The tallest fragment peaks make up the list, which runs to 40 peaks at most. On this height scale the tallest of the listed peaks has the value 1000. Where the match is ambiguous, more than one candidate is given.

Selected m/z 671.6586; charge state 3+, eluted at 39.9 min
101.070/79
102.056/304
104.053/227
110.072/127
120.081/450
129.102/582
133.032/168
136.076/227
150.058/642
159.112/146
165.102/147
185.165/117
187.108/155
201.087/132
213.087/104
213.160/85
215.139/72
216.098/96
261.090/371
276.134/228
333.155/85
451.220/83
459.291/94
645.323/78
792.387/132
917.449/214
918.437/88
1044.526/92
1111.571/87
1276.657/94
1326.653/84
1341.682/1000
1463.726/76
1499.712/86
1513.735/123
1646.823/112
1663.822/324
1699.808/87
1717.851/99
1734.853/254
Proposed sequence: FQTKSAELNKEVSSNAEM [probable]
PTMs: none
Precursor error: +0.9 ppm
Share of listed intensity explained: 41%
Source protein: Keratin, type I cytoskeletal 13 (Krt13, P08730)
Location: 288-305
Protein's organism: Mus musculus
Precursor neutral mass: 2011.954 Da
Marked peaks: 150.058 is y1, 276.134 is b2, 792.387 is b7, 1276.657 is b11, 1663.822 is b15, 1734.853 is b16, 261.090 is y2-H2O, 1717.851 is b16-NH3, 101.070 is imm. Q, 102.056 is imm. E, 104.053 is imm. M, 120.081 is imm. F

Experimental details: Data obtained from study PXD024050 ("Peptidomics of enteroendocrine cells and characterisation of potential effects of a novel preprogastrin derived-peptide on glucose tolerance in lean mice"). Organism(s): Mus musculus. Digestion enzyme: none used. Acquisition was done on Q Exactive.